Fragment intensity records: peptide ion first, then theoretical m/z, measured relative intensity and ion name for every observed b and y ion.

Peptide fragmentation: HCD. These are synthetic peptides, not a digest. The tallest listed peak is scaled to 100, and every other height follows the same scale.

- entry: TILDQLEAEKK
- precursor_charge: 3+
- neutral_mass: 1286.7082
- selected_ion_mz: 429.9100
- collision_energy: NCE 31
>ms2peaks
604.330,"100" y5;
717.414,"81" y6;
960.500,"74" y8;
537.295,"71" y9 2+;
475.287,"68" y4;
275.208,"68" y2;
215.139,"64" b2;
845.473,"39" y7;
480.753,"35" y8 2+;
147.113,"28" y1;
404.250,"17" y3;
423.240,"15" y7 2+;
571.309,"11" b5;
328.223,"7" b3;
1073.584,"7" y9;
593.838,"3" y10 2+;
238.147,"2" y4 2+

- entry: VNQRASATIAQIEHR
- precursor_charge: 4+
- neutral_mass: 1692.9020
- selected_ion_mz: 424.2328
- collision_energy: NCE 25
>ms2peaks
532.285,"100" y14 3+;
554.305,"47" y4;
753.400,"42" y6;
682.363,"36" y5;
441.220,"36" y3;
494.271,"32" y13 3+;
377.204,"29" y6 2+;
312.178,"23" y2;
433.746,"14" y7 2+;
484.270,"11" y8 2+;
175.119,"10" y1;
214.119,"9" b2;
519.788,"8" y9 2+;
341.685,"8" y5 2+;
277.656,"8" y4 2+;
828.432,"7" b8;
498.278,"6" b4;
570.810,"6" b11 2+;
727.385,"5" b7;
866.484,"5" y7;
414.720,"4" b8 2+;
506.780,"4" b10 2+;
471.262,"4" b9 2+;
563.304,"3" y10 2+;
451.585,"3" y12 3+;
656.347,"3" b6;
941.516,"3" b9;
569.315,"3" b5;
249.643,"2" b4 2+;
156.593,"2" y2 2+;
285.161,"2" b5 2+;
676.873,"2" y12 2+;
323.182,"2" y8 3+;
328.677,"1" b6 2+;
399.551,"1" y11 3+;
221.114,"1" y3 2+;
1012.553,"1" b10;
598.823,"1" y11 2+

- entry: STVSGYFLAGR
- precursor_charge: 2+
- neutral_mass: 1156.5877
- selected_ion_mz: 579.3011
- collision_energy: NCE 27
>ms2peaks
870.447,"100" y8;
783.415,"47" y7;
969.515,"30" y9;
563.330,"24" y5;
189.087,"21" b2;
726.393,"15" y6;
416.262,"11" y4;
303.178,"9" y3;
485.261,"7" y9 2+;
375.187,"7" b4;
232.140,"6" y2;
288.155,"6" b3;
435.727,"1" y8 2+;
432.209,"1" b5;
175.119,"1" y1;
595.272,"1" b6;
535.785,"1" y10 2+;
742.341,"1" b7;
392.211,"1" y7 2+;
855.425,"1" b8;
363.700,"1" y6 2+;
1070.563,"1" y10